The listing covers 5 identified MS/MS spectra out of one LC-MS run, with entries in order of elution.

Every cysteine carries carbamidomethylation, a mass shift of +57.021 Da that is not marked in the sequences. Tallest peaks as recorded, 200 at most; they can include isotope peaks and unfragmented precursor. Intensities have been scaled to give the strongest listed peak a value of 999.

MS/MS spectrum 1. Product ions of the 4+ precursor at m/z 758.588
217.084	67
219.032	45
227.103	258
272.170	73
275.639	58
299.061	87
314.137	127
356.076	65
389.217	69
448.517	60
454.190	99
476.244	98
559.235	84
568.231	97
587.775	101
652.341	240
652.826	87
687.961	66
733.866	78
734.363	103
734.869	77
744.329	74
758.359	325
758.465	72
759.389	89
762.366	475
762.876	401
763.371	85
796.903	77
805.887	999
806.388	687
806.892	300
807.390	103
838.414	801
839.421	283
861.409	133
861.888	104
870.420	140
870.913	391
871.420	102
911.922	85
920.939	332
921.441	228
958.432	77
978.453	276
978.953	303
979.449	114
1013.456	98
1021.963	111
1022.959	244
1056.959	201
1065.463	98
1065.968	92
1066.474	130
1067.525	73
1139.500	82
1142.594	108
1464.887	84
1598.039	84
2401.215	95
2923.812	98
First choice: GTPESGTSGQSSDTESGYLQSHPQHSVDR
Match probability: 90%
Other contenders: none close
Molecular formula: C122H187N39O52
Measured neutral mass: 3030.323 Da
Order not fixed by the main ion series: G1-T2, P3-Q10, L19-H22, P23-H25, V27-R29
Ion assignments:
y3+ +VDR: 389.217
y4+ +S: 476.244
y7+ +PQH: 838.414
y11++: 652.341
y12++ +Y: 733.866
y13++ +G: 762.366
y14++ +S: 805.887
y15++ +E: 870.420
y16++ +T: 920.939
y17++ +D: 978.453
y18++ +S: 1021.963
y19++ +S: 1065.463
y27+++: 958.432
y14-H2O++: 796.903
y15-H2O++: 861.409
y15-NH3++: 861.888
y16-H2O++: 911.922
y18-NH3++: 1013.456
y19-NH3++: 1056.959
b5-H2O+: 454.190
ES internal: 217.084
PE internal: 227.103
PES internal: 314.137
PESGTS internal: 559.235
y12++ isotope: 734.363
y12++ 2nd isotope: 734.869
y14++ isotope: 806.388
y14++ 2nd isotope: 806.892
y14++ 3rd isotope: 807.390
y7+ isotope: 839.421
y16++ isotope: 921.441
y17++ isotope: 978.953
y17++ 2nd isotope: 979.449
y19++ isotope: 1065.968
y19++ 2nd isotope: 1066.474

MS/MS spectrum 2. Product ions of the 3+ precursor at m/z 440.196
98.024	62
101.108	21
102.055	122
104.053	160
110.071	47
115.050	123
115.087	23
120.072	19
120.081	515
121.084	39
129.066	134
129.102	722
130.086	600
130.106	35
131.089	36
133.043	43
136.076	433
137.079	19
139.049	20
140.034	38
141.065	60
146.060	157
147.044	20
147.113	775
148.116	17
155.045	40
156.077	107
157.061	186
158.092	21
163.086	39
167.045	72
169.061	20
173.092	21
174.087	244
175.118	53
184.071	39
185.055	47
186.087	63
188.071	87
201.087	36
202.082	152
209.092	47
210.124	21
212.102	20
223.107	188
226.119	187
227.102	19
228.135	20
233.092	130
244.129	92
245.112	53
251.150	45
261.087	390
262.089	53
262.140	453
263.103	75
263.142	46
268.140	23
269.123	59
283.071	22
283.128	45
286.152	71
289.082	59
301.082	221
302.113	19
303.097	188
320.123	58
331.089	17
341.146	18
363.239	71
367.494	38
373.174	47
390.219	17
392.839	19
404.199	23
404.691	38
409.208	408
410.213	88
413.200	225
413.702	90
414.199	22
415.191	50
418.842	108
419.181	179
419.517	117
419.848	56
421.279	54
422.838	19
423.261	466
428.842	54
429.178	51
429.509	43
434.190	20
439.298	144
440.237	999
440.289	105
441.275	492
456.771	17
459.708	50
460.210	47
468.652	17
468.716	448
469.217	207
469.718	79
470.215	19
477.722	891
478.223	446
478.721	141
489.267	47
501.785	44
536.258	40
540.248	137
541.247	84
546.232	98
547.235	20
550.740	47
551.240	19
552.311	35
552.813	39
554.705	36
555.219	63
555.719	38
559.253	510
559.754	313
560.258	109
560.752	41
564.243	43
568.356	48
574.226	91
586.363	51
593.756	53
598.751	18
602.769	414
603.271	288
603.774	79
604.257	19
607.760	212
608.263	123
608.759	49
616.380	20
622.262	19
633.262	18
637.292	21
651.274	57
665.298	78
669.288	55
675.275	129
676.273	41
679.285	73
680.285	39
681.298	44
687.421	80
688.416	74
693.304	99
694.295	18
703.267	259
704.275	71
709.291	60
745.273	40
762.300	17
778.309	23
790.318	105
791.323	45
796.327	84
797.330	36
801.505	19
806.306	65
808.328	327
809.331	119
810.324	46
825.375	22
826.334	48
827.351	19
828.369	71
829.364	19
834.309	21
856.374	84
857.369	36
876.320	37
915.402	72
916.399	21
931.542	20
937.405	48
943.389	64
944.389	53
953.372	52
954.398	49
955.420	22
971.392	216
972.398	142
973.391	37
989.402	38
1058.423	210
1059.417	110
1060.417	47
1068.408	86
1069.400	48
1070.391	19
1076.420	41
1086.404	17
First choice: NSYEREMFDK
Match probability: 99%
Other contenders: none close
Molecular formula: C56H83N15O20S
Measured neutral mass: 1317.566 Da
Order not fixed by the main ion series: none
Ion assignments:
y1+ +K: 147.113
y2+ +D: 262.140
y3+ +F: 409.208
y4+ +M: 540.248
y5+ +E: 669.288
y6++ +R: 413.200
y7++ +E: 477.722
y8++ +Y: 559.253
y9++ +S: 602.769
b2+ +NS: 202.082
y1-H2O+: 129.102
y1-NH3+: 130.086
y2-H2O+: 244.129
y2-NH3+: 245.112
y5-H2O+: 651.274
y6-H2O++: 404.199
y7-NH3+: 937.405
y7-H2O++: 468.716
y8-NH3++: 550.740
b2-H2O+: 184.071
b2-NH3+: 185.055
b5-NH3+: 633.262
b6-NH3+: 762.300
a2+: 174.087
precursor-H2O+++: 434.190
FD internal: 263.103
ER-H2O internal: 268.140
ER internal: 286.152
ERE internal: 415.191
EREM internal: 546.232
imm. K: 101.108
imm. E: 102.055
imm. M: 104.053
imm. F: 120.081
imm. Y: 136.076
imm. F isotope: 121.084
y1-H2O+ isotope: 130.106
y1-NH3+ isotope: 131.089
imm. Y isotope: 137.079
y1+ isotope: 148.116
y2+ isotope: 263.142
y3+ isotope: 410.213
y6++ isotope: 413.702
y7-H2O++ isotope: 469.217
y7-H2O++ 2nd isotope: 469.718
y7-H2O++ 3rd isotope: 470.215
y7++ isotope: 478.223
y7++ 2nd isotope: 478.721
y4+ isotope: 541.247
EREM internal isotope: 547.235
y8-NH3++ isotope: 551.240
y8++ isotope: 559.754
y8++ 2nd isotope: 560.258
y9++ isotope: 603.271
y9++ 2nd isotope: 603.774

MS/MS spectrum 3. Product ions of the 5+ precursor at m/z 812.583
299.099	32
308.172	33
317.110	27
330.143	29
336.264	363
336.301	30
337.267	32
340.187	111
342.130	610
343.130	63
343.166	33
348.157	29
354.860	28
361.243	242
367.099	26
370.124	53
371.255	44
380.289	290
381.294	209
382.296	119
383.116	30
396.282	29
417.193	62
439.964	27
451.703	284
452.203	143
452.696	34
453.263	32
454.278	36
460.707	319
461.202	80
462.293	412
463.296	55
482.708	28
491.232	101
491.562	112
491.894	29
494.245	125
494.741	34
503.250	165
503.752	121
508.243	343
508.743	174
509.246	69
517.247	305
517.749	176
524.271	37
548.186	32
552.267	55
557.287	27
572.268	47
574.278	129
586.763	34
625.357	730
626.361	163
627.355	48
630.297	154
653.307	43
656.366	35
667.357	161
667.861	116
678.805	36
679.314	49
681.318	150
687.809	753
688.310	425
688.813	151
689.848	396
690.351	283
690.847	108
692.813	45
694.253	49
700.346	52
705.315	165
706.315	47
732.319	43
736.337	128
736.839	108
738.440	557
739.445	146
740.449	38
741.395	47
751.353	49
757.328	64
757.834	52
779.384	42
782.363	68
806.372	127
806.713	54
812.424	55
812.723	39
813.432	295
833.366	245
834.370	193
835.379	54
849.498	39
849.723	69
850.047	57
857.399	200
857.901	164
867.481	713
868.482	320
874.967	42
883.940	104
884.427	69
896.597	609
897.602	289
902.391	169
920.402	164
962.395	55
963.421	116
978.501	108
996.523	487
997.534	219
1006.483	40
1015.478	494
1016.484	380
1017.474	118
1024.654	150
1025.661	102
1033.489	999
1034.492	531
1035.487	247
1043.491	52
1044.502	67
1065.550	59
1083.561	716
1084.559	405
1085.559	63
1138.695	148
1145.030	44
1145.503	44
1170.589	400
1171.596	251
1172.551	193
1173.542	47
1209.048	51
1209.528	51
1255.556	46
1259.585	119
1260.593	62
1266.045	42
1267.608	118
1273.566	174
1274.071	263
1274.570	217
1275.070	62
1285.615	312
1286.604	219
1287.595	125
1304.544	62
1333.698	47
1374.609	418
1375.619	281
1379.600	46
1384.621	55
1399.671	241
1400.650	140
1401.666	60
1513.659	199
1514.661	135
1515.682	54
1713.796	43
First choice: AHVEHMQSLPEDPLETSKEEEELNDSSEELYTTIK via the M+1 peak
Match probability: 90%
Other contenders: none close
Molecular formula: C172H269N43O68S
Measured neutral mass: 4057.879 Da (M+1 peak)
Order not fixed by the main ion series: A1-V3, E4-H5, P10-E11, L14-E15, T16-K18, T33-K35
Ion assignments:
y3+ +TIK: 361.243
y4+ +T: 462.293
y5+ +Y: 625.357
y6+ +L: 738.440
y7+ +E: 867.481
y8+ +E: 996.523
y9+ +S: 1083.561
y10+ +S: 1170.589
y11+ +D: 1285.615
y12+ +N: 1399.671
y20+++: 782.363
b3+ +AHV: 308.172
b5+ +EH: 574.278
b6+ +M: 705.315
b7+ +Q: 833.366
b7++: 417.193
b8+ +S: 920.402
b8++: 460.707
b9+ +L: 1033.489
b9++: 517.247
b11+ +PE: 1259.585
b11++: 630.297
b12+ +D: 1374.609
b12++: 687.809
b13++ +P: 736.337
b13+++: 491.232
b15+ +LE: 1713.796
b15++: 857.399
b18++ +TSK: 1015.478
b21++ +EEE: 1209.048
b21+++: 806.372
b22++ +E: 1273.566
y8-H2O+: 978.501
y9-H2O+: 1065.550
y11-H2O+: 1267.608
b8-H2O+: 902.391
b8-H2O++: 451.703
b9-H2O++: 508.243
b12-H2O++: 678.805
b18-H2O++: 1006.483
NDS-H2O internal: 299.099
NDS internal: 317.110
LPE internal: 340.187
PED internal: 342.130
PEDPL internal: 552.267
PLETSK internal: 656.366
PED internal isotope: 343.130
b8-H2O++ isotope: 452.203
y4+ isotope: 463.296
b9-H2O++ isotope: 508.743
b9-H2O++ 2nd isotope: 509.246
b9++ isotope: 517.749
y5+ isotope: 626.361
b12++ isotope: 688.310
b12++ 2nd isotope: 688.813
b6+ isotope: 706.315
b13++ isotope: 736.839
y6+ isotope: 739.445
y6+ 2nd isotope: 740.449
b21+++ isotope: 806.713
b7+ isotope: 834.370
b7+ 2nd isotope: 835.379
b15++ isotope: 857.901
y7+ isotope: 868.482
y8+ isotope: 997.534
b9+ isotope: 1034.492
b9+ 2nd isotope: 1035.487
y9+ isotope: 1084.559
y9+ 2nd isotope: 1085.559
y10+ isotope: 1171.596
b11+ isotope: 1260.593
b22++ isotope: 1274.071
b22++ 2nd isotope: 1274.570
b22++ 3rd isotope: 1275.070
b12+ isotope: 1375.619

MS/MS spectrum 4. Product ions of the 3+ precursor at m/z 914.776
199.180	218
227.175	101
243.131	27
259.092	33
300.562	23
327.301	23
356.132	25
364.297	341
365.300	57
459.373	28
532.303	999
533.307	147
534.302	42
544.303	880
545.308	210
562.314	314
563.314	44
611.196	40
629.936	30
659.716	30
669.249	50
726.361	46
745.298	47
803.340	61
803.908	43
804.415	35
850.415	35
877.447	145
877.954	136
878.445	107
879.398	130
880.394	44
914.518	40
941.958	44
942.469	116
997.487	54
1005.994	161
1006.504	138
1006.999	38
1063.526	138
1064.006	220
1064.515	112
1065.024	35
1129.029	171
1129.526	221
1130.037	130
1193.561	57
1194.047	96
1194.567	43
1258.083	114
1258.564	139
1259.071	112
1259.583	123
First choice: LLEEMDQEFGVSTLVEEEFGQRR via the M+1 peak
Match probability: 90%
Other contenders: none close
Molecular formula: C118H185N31O42S
Measured neutral mass: 2741.306 Da (M+1 peak)
Order not fixed by the main ion series: G10-R23
Ion assignments:
y14++: 803.908
y15++ +F: 877.447
y16++ +E: 941.958
y17++ +Q: 1005.994
y18++ +D: 1063.526
y19++ +M: 1129.029
y20++ +E: 1193.561
y21++ +E: 1258.083
b2+ +LL: 227.175
y17-NH3++: 997.487
a2+: 199.180
y14++ isotope: 804.415
y15++ isotope: 877.954
y17++ isotope: 1006.504
y17++ 2nd isotope: 1006.999
y19++ isotope: 1129.526
y19++ 2nd isotope: 1130.037

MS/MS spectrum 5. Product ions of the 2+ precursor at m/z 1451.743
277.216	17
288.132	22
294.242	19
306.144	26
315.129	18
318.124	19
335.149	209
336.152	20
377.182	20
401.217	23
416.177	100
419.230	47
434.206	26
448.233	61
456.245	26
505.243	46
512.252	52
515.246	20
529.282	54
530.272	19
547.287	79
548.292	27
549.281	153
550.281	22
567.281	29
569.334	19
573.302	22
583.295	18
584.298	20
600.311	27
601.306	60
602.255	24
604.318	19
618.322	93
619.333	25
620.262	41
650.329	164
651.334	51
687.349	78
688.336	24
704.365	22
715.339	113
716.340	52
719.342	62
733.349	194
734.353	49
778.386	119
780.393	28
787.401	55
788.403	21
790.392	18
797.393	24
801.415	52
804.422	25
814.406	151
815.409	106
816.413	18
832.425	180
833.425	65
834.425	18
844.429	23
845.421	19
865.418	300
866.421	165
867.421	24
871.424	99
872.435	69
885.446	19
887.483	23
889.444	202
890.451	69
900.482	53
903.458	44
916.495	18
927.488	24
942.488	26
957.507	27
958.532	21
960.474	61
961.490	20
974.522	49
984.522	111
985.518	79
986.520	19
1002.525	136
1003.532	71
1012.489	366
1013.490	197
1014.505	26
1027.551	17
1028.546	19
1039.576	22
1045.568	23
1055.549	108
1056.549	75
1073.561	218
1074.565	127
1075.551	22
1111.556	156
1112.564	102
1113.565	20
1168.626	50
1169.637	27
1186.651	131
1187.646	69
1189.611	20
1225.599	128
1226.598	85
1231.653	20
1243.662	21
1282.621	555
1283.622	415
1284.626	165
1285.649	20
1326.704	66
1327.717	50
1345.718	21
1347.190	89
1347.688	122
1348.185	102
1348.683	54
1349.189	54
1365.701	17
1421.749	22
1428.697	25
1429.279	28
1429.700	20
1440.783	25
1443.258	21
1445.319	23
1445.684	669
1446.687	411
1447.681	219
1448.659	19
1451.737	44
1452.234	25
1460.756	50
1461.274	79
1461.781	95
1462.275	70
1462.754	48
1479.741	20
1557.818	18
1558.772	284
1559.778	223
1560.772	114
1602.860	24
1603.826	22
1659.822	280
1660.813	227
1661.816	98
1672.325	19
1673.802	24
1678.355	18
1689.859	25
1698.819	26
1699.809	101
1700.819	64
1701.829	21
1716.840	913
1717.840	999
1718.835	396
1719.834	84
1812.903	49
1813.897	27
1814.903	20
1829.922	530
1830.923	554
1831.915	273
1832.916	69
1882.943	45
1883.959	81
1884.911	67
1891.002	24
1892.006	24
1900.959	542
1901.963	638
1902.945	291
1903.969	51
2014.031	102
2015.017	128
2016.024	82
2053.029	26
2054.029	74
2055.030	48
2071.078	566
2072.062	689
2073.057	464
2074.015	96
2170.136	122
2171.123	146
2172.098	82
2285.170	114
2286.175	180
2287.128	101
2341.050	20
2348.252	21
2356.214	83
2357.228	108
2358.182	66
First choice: LGFTQADVGLALGTLYGNVFSQTTICR
Match probability: 99%
Other contenders: none close
Molecular formula: C129H204N34O40S
Measured neutral mass: 2901.471 Da
Order not fixed by the main ion series: L1-T4, C26-R27
Ion assignments:
y2+ +CR: 335.149
y3+ +I: 448.233
y4+ +T: 549.281
y5+ +T: 650.329
y6+ +Q: 778.386
y7+ +S: 865.418
y8+ +F: 1012.489
y9+ +V: 1111.556
y10+ +N: 1225.599
y11+ +G: 1282.621
y12+ +Y: 1445.684
y13+ +L: 1558.772
y14+ +T: 1659.822
y15+ +G: 1716.840
y16+ +L: 1829.922
y17+ +A: 1900.959
y18+ +L: 2014.031
y19+ +G: 2071.078
y20+ +V: 2170.136
y21+ +D: 2285.170
y22+ +A: 2356.214
b4+: 419.230
b5+ +Q: 547.287
b6+ +A: 618.322
b7+ +D: 733.349
b8+ +V: 832.425
b9+ +G: 889.444
b10+ +L: 1002.525
b11+ +A: 1073.561
b12+ +L: 1186.651
b13+ +G: 1243.662
b19+: 1891.002
y2-NH3+: 318.124
y15-H2O+: 1698.819
y15-NH3+: 1699.809
y16-NH3+: 1812.903
y17-H2O+: 1882.943
y19-H2O+: 2053.029
y19-NH3+: 2054.029
b4-H2O+: 401.217
b5-H2O+: 529.282
b6-H2O+: 600.311
b6-NH3+: 601.306
b7-H2O+: 715.339
b8-H2O+: 814.406
b9-H2O+: 871.424
b10-H2O+: 984.522
b11-H2O+: 1055.549
b12-H2O+: 1168.626
b14-H2O+: 1326.704
b15-NH3+: 1440.783
b16-H2O+: 1602.860
b16-NH3+: 1603.826
a8+: 804.422
a11+: 1045.568
precursor++: 1451.737
GFT-H2O internal: 288.132
GFT internal: 306.144
QAD internal: 315.129
FTQ internal: 377.182
TQAD internal: 416.177
GFTQ internal: 434.206
y2+ isotope: 336.152
b5+ isotope: 548.292
y4+ isotope: 550.281
y5+ isotope: 651.334
b7-H2O+ isotope: 716.340
b7+ isotope: 734.353
b8-H2O+ isotope: 815.409
b8-H2O+ 2nd isotope: 816.413
b8+ isotope: 833.425
b8+ 2nd isotope: 834.425
y7+ isotope: 866.421
y7+ 2nd isotope: 867.421
b9-H2O+ isotope: 872.435
b9+ isotope: 890.451
b10-H2O+ isotope: 985.518
b10-H2O+ 2nd isotope: 986.520
b10+ isotope: 1003.532
y8+ isotope: 1013.490
b11-H2O+ isotope: 1056.549
b11+ isotope: 1074.565
y9+ isotope: 1112.564
y9+ 2nd isotope: 1113.565
b12-H2O+ isotope: 1169.637
b12+ isotope: 1187.646
y10+ isotope: 1226.598
y11+ isotope: 1283.622
y11+ 2nd isotope: 1284.626
b14-H2O+ isotope: 1327.717
y12+ isotope: 1446.687
y12+ 2nd isotope: 1447.681
precursor++ isotope: 1452.234
y13+ isotope: 1559.778
y13+ 2nd isotope: 1560.772
y14+ isotope: 1660.813
y14+ 2nd isotope: 1661.816
y15-NH3+ isotope: 1700.819
y15-NH3+ 2nd isotope: 1701.829
y15+ isotope: 1717.840
y15+ 2nd isotope: 1718.835
y15+ 3rd isotope: 1719.834
y16-NH3+ isotope: 1813.897
y16-NH3+ 2nd isotope: 1814.903
y16+ isotope: 1830.923
y16+ 2nd isotope: 1831.915
y16+ 3rd isotope: 1832.916
y17-H2O+ isotope: 1883.959
b19+ isotope: 1892.006
y17+ isotope: 1901.963
y19-NH3+ isotope: 2055.030
y20+ isotope: 2171.123
y21+ isotope: 2286.175
y22+ isotope: 2357.228

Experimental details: The sample was taken from Homo sapiens. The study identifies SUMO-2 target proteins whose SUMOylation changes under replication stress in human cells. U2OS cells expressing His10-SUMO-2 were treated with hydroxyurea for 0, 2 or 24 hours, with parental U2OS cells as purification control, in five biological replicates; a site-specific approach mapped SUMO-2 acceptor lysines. Sample details: strain: U2OS; treatment: hydroxyurea; time: 24 h; extract: His10-SUMO-2 conjugate purification (denaturing). Protein digestion was performed with trypsin. These are HCD spectra.